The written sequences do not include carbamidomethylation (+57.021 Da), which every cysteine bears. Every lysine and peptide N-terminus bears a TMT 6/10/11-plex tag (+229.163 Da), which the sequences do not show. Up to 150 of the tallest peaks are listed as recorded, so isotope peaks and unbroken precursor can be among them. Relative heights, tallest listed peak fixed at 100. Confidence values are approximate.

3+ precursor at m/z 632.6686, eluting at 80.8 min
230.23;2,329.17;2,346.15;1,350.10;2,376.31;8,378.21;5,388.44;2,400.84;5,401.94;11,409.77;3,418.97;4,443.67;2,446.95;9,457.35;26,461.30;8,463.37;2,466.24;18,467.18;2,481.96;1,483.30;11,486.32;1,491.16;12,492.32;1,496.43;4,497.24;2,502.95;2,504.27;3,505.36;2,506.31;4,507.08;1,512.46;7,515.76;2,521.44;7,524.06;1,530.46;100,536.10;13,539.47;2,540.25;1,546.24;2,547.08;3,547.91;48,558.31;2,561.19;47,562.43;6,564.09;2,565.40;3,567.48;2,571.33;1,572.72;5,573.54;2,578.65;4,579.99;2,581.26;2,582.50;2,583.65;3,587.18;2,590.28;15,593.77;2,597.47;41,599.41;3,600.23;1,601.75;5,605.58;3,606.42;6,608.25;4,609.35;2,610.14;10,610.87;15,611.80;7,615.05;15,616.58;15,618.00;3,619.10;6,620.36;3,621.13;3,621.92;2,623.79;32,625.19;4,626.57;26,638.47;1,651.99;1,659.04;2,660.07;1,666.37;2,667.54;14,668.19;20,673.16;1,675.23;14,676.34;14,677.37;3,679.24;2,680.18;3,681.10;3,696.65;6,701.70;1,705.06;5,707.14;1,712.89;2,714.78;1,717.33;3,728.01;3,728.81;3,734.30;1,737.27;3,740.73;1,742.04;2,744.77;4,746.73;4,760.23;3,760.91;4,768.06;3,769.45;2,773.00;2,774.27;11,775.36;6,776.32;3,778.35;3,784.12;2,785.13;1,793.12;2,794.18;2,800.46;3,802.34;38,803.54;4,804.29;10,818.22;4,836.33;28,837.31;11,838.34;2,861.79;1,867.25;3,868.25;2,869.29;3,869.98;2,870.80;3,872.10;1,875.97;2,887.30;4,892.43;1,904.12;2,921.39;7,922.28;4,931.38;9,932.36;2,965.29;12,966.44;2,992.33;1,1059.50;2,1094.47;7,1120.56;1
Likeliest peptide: VTSSITIYPSDSSGPR [fairly confident]
Elemental formula: C79[13C]4H135N20[15N]O29 | Monoisotopic mass: 1894.9839 Da | Precursor error: +0.0 ppm | Share of listed intensity explained: 17% | Bonds covered: 3 of 15 | Order taken from the database: V1-I5, T6-I7, P9-R16
Peaks accounted for:
* 401.94 = y8++
* 466.24 = b7++
* 483.30 = y9++
* 547.91 = b8++
* 590.28 = y11++
* 717.33 = b5+
* 802.34 = y8+
* 931.38 = b7+
* 932.36 = b7+ M+1
* 965.29 = y9+
* 966.44 = y9+ M+1

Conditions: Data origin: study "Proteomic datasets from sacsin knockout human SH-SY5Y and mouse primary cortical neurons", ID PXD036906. The biological source of the sample is Mus musculus. Cleaved with trypsin. The peptide ions were fragmented by CID. Fragment masses are of low resolution, good to about 0.5 m/z.